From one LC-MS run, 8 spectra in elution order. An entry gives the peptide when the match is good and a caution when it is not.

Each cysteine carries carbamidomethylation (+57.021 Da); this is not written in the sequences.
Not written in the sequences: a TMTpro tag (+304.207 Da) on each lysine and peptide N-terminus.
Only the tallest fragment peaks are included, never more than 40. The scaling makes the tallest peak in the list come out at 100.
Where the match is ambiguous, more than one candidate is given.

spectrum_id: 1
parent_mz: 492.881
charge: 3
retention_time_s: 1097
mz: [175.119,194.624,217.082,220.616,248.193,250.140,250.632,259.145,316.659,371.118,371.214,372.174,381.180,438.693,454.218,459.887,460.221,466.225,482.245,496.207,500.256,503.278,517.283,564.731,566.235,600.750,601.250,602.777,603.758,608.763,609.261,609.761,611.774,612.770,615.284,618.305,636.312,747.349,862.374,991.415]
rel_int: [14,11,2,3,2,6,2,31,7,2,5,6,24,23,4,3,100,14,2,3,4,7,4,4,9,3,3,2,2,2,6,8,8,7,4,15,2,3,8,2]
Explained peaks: {"y1": 175.119, "y3 2+": 194.624, "y4": 517.283, "y4 2+": 259.145, "y5 2+": 316.659, "y6 2+": 381.180, "y7 2+": 438.693, "y8 2+": 496.207, "b2": 601.250, "y3-NH3": 371.214, "y4-NH3": 500.256, "y4-H2O 2+": 250.140, "y4-NH3 2+": 250.632, "y5-NH3": 615.284, "y6-H2O 2+": 372.174, "b2-H3PO4": 503.278, "b3-H3PO4": 618.305, "b4-H3PO4": 747.349, "b5-H3PO4": 862.374, "b8-H3PO4 2+": 602.777, "p-H3PO4 3+": 460.221}
Candidate: T(+79.97)DDEDEGRR
Reliability: 0.99
Other contenders: none

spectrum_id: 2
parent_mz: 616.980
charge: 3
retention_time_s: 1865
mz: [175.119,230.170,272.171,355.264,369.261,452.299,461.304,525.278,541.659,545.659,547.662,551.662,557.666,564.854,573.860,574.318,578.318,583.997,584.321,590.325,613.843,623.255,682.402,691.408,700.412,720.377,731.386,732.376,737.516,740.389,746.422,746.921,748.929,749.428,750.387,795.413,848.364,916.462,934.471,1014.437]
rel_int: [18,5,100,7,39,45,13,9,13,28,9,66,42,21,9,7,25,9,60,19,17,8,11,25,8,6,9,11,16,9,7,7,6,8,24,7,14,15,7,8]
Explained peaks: {"y1": 175.119, "y2": 272.171, "y5": 623.255, "y7": 848.364, "b1": 737.516, "b1 2+": 369.261, "b5 2+": 613.843, "y5-H3PO4": 525.278, "y7-H3PO4": 750.387, "y9-H3PO4": 1014.437, "b3-H3PO4 2+": 452.299, "b5-H3PO4 2+": 564.854, "b8-H3PO4 2+": 740.389, "p-H3PO4 3+": 584.321}
Candidate: KPS(+79.97)PQPSS(+79.97)PR
Reliability: 0.95
Other contenders: KPS(+79.97)PQPS(+79.97)SPR (prob. 0.05)

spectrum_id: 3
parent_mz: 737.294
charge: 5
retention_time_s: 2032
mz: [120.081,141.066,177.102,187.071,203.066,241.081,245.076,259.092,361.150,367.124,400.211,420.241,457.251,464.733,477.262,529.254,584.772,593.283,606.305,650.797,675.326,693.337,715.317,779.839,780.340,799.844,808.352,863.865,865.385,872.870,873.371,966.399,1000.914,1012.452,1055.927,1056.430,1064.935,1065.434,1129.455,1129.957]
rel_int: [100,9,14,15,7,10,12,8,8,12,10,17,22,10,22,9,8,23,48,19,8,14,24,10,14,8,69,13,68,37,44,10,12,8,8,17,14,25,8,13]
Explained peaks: {"y5": 457.251, "y8 2+": 400.211, "y9 2+": 464.733, "y10 2+": 529.254, "y11 2+": 593.283, "y12 2+": 650.797, "y13 2+": 715.317, "y14 2+": 779.839, "y16 2+": 872.870, "b1": 420.241, "b2": 477.262, "b3": 606.305, "b4": 693.337, "b6": 865.385, "b7": 1012.452, "y11-NH3 2+": 584.772, "y15-NH3 2+": 799.844, "y16-H2O 2+": 863.865, "y20-H3PO4 2+": 1064.935, "y21-H3PO4 2+": 1129.455, "b4-H2O": 675.326, "internal GE": 187.071, "internal SD": 203.066, "internal EE-H2O": 241.081, "internal DE": 245.076, "internal EE": 259.092, "imm(F)": 120.081, "y14 2+ 13C": 780.340, "y16 2+ 13C": 873.371, "y20-H3PO4 2+ 13C": 1065.434, "y21-H3PO4 2+ 13C": 1129.957}
Candidate: DGESDGFADEEES(+79.97)GEEGEEDQEEGREPGAGR
Reliability: 0.99
Other contenders: none

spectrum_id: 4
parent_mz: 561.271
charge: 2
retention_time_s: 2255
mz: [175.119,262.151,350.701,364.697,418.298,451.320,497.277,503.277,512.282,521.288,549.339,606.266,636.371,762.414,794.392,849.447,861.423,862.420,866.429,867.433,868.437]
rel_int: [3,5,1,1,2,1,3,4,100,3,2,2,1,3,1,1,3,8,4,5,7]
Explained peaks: {"y1": 175.119, "y2": 262.151, "b1": 418.298, "b2": 549.339, "b3": 636.371, "y6-H3PO4": 606.266, "b5-H3PO4": 762.414, "b6-H3PO4": 849.447, "p-H3PO4 2+": 512.282}
Candidate: LMSGS(+79.97)SR
Reliability: 0.90
Other contenders: none

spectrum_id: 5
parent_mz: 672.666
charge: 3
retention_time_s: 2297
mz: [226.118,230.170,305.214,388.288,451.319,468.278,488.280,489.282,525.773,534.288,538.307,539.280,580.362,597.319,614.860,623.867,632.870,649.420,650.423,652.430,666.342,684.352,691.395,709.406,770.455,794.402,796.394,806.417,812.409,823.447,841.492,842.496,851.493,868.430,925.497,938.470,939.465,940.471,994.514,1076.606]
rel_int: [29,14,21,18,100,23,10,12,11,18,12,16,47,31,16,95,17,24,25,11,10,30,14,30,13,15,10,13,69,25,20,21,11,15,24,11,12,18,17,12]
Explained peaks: {"y1": 451.319, "y2": 580.362, "y3": 709.406, "y4": 823.447, "b1": 468.278, "b2": 597.319, "b3": 684.352, "b4": 812.409, "b5": 925.497, "y3-H2O": 691.395, "y4-NH3": 806.417, "b3-H2O": 666.342, "b4-H2O": 794.402, "b6-H3PO4": 994.514, "tag ion": 305.214}
Candidate: YESQLS(+79.97)TNEEK
Reliability: 0.85
Other contenders: YESQLST(+79.97)NEEK (prob. 0.10)

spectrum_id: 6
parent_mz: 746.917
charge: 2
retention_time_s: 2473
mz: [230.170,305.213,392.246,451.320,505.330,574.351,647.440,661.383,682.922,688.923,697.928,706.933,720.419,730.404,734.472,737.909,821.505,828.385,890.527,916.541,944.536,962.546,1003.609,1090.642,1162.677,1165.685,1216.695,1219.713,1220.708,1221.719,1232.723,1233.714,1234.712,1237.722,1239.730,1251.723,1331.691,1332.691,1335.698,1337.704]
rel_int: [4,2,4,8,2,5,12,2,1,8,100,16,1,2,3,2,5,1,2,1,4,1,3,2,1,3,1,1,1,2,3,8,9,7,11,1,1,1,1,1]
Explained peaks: {"y1": 451.320, "y3": 647.440, "y4": 734.472, "y5": 821.505, "b1": 392.246, "b2": 505.330, "y6-H3PO4": 890.527, "y7-H3PO4": 1003.609, "b3-H3PO4": 574.351, "b4-H3PO4": 661.383, "b5-H2O": 828.385, "b7-H3PO4": 944.536, "p-H3PO4 2+": 697.928, "p-H2O 2+": 737.909, "tag ion": 305.213}
Candidate: SLS(+79.97)SSPVK
Reliability: 0.99
Other contenders: none

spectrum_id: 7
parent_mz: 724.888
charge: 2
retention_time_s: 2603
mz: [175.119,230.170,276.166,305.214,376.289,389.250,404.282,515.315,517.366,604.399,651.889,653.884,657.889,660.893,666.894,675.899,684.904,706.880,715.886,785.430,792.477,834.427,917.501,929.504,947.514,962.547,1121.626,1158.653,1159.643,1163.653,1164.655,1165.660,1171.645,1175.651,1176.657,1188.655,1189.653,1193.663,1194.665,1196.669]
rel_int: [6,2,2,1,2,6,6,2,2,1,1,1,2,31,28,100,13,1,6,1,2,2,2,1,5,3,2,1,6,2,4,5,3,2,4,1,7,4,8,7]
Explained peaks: {"y1": 175.119, "y2": 276.166, "y3": 389.250, "b1": 404.282, "b2": 517.366, "b3": 604.399, "b5": 792.477, "y8-H3PO4": 834.427, "y9-H3PO4": 947.514, "b7-H3PO4": 962.547, "a1": 376.289, "p-H3PO4 2+": 675.899, "p-H2O 2+": 715.886, "tag ion": 305.214}
Candidate: VLSTSS(+79.97)TLTR
Reliability: 0.50
Other contenders: VLSTSST(+79.97)LTR (prob. 0.40); VLSTS(+79.97)STLTR (prob. 0.05)

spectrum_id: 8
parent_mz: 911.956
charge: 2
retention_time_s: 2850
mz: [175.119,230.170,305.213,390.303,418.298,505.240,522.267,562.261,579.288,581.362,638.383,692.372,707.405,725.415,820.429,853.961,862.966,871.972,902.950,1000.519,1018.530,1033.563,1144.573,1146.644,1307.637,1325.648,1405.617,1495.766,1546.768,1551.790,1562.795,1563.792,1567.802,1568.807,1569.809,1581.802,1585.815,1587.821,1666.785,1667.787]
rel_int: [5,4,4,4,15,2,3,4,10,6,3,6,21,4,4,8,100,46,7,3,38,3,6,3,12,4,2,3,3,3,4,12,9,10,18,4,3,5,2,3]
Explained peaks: {"y1": 175.119, "y4": 522.267, "y5": 579.288, "y6": 692.372, "y7": 820.429, "y9": 1018.530, "y12": 1405.617, "b1": 418.298, "b2": 581.362, "b3": 638.383, "y4-NH3": 505.240, "y5-NH3": 562.261, "y9-H2O": 1000.519, "y11-H3PO4": 1144.573, "y12-H3PO4": 1307.637, "b4-H3PO4": 707.405, "b7-H3PO4": 1033.563, "b8-H3PO4": 1146.644, "a1": 390.303, "p-H3PO4 2+": 862.966, "p-H2O 2+": 902.950, "tag ion": 305.213}
Candidate: LYGS(+79.97)PTQIGPSYR
Reliability: 0.98
Other contenders: none

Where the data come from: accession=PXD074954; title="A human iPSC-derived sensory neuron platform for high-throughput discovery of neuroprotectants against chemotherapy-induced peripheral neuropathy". The sample was obtained from Homo sapiens. The study builds a human iPSC-derived sensory neuron model of paclitaxel-induced axon degeneration and screens kinase inhibitors for neuroprotection, identifying STE20 kinases (MAP4K4, MINK1, TNIK) as targets. This dataset holds the 24 high-pH reversed-phase fractions of one TMTpro 18plex phosphoproteome multiplex, in which the compared conditions are mixed within each run. Experimental condition: run type: fraction series; extract: Fe-NTA phosphopeptide enrichment; fraction: 13. Digest: trypsin. Fragmentation: HCD; instrument: Orbitrap Ascend.